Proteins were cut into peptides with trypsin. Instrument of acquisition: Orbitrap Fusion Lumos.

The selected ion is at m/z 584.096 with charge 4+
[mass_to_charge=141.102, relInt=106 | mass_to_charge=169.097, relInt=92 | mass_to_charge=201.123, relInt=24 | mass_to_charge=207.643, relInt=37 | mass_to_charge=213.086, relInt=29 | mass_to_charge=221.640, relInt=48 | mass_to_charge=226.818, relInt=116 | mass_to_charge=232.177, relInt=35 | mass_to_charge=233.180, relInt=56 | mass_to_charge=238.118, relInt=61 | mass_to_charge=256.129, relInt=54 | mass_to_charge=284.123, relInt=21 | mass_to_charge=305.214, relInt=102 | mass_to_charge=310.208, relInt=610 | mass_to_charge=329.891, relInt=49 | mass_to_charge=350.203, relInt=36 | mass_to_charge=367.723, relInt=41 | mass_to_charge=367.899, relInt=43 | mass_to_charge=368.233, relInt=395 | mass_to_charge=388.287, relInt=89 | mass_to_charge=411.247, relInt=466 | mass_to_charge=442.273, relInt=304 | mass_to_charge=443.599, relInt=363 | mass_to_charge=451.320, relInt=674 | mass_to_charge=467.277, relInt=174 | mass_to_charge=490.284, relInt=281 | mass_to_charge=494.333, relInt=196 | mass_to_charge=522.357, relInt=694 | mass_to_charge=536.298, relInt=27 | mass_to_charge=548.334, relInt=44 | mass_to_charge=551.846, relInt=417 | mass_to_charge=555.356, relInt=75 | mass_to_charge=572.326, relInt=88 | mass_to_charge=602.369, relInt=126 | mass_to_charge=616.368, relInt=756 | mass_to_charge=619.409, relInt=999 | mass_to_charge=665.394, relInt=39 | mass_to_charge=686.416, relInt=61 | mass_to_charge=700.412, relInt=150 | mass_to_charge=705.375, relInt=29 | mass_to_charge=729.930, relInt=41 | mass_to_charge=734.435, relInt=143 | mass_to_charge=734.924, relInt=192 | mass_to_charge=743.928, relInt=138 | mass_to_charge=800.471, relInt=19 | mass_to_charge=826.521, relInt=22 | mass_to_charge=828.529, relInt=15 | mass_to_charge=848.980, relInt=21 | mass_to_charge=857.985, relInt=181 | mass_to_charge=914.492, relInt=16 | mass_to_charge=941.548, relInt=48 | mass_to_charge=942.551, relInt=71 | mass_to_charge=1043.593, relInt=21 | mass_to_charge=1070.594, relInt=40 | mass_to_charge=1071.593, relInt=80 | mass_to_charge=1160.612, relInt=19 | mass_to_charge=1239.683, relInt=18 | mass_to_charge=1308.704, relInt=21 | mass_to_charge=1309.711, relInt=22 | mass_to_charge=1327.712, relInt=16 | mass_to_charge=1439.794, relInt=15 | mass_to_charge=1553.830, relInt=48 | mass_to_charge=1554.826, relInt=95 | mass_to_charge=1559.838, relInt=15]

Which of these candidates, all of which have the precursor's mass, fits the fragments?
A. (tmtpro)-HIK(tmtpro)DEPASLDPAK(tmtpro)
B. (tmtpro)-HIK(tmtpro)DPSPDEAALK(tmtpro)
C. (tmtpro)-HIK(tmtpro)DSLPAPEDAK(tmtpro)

Chosen: A ((tmtpro)-HIK(tmtpro)DEPASLDPAK(tmtpro)). Matched b and y ions: 22 for A, 8 for B and 9 for C.

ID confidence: confident
Marked peaks: 141.102 -> PA-CO internal, 169.097 -> PA internal, 201.123 -> SL internal, 213.086 -> DP internal, 221.640 -> b1++, 238.118 -> PAS-H2O internal, 256.129 -> PAS internal, 284.123 -> DPA internal, 305.214 -> whole tag, 310.208 -> y3++, 329.891 -> b3+++, 367.723 -> y4++, 368.233 -> b4+++, 411.247 -> b5+++, 442.273 -> b1+, 443.599 -> b6+++, 451.320 -> y1+, 467.277 -> b7+++, 494.333 -> b3++, 522.357 -> y2+, 548.334 -> K(tmtpro)D internal, 551.846 -> b4++, 555.356 -> b2+, 572.326 -> b10+++, 616.368 -> b5++, 619.409 -> y3+, 700.412 -> b7++, 734.435 -> y4+, 734.924 -> b8-H2O++, 743.928 -> b8++, 800.471 -> b9++, 848.980 -> b10-H2O++, 857.985 -> b10++